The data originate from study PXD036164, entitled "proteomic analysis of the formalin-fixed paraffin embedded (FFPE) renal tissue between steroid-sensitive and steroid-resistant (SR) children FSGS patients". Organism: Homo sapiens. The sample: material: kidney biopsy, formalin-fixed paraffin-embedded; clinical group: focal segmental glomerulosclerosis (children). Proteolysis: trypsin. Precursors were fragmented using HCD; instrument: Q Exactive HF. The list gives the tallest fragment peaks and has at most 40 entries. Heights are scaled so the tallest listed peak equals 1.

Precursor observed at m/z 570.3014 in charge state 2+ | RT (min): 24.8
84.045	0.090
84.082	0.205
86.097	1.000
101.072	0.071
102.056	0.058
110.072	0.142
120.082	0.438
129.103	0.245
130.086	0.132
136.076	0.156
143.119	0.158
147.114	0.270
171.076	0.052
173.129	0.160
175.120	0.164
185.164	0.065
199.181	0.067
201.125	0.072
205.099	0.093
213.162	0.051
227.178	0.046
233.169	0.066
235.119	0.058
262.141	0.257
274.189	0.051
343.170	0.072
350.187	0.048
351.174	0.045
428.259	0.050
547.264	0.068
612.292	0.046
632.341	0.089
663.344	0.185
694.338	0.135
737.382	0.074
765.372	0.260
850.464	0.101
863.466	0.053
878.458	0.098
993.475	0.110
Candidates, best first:
- RADFGFAIDK - 0.99
Theoretical neutral mass: 1138.5771 Da | From protein: Sarcosine dehydrogenase, mitochondrial (SARDH, Q9UL12) | Protein positions: 854-863 | Precursor neutral mass: 1138.588 Da
Peak identities: 84.082 -> imm K-NH3, 86.097 -> imm L/I, 120.082 -> imm F, 129.103 -> y1-H2O, 130.086 -> y1-NH3, 147.114 -> y1, 205.099 -> FG internal, 262.141 -> y2, 343.170 -> b3, 547.264 -> b5, 632.341 -> y6-H2O, 694.338 -> b6, 737.382 -> a7, 765.372 -> b7, 850.464 -> a8, 878.458 -> b8, 993.475 -> b9